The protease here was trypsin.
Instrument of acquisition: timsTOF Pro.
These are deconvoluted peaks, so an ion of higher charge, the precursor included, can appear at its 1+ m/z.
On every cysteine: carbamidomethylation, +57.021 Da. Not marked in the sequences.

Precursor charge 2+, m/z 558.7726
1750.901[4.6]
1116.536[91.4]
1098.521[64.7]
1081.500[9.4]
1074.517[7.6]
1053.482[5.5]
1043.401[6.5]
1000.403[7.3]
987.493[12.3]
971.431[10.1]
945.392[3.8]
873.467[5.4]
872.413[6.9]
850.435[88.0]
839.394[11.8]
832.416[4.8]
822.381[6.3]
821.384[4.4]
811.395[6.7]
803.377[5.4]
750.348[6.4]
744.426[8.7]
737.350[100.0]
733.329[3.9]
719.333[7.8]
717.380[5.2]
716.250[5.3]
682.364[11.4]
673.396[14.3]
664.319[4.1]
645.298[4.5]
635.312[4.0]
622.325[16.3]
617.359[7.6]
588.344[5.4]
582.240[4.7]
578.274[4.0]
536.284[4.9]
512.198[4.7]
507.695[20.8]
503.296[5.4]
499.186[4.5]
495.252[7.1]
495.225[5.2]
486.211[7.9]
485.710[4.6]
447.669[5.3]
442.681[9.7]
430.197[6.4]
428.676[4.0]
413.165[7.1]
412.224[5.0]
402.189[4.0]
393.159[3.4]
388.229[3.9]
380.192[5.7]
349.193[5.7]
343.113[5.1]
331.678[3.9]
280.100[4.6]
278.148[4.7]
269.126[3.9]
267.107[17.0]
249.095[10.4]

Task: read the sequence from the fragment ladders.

Charge 2+ and m/z 558.7726 put the neutral mass of the precursor at 1115.531 Da.

The y ladder begins at 19.018 (water plus a proton) and is read from the C-terminus:
y2 278.148: +259.130 = possibly K + M
y3 349.193: +71.045 = A
y(n) 622.325: +273.132 = possibly C(+57.02) + L/I
y(n) 737.350: +115.025 = maybe D
y(n) 850.435: +113.085 = L/I
y(n) 987.493: +137.058 = H
Mass difference, last y ion to MH+: 129.04 = E

Starting from a proton (1.007), the b series reads from the N-terminus:
b2 267.107: +266.100 = possibly E + H
b3 380.192: +113.085 = L/I
b4 495.225: +115.033 = maybe D
b5 582.240: +87.015 = S
b(n) 839.394: +257.154 = possibly E + K, or R + T
Remainder from the last b ion to MH+ minus water: 259.13 = possibly K + M

Joining the ladders at b 582.240 and y 349.193: 186.11 = possibly S + V

Together the steps give EHL{115.033}S{186.11}A{259.130}, with each open stretch written as its mass. Mass does not tell L from I, so L stands for either.

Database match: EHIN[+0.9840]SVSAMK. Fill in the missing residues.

115.033 Da is N[+0.9840], whose residues add up to 115.027.
186.11 Da is VS, whose residues add up to 186.100.
259.130 Da is MK, whose residues add up to 259.135.
The peptide's calculated mass is 1115.528 Da.

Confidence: 0.99
Identified fragments: 278.148 = y2, 349.193 = y3, 622.325 = y6, 737.350 = y7, 850.435 = y8, 987.493 = y9, 267.107 = b2, 380.192 = b3, 495.225 = b4, 582.240 = b5, 839.394 = b8, 485.710 = b9^2, 719.333 = y7-18, 832.416 = y8-18, 249.095 = b2-18, 750.348 = b7-18, 821.384 = b8-18, 811.395 = a8, 1116.536 = precursor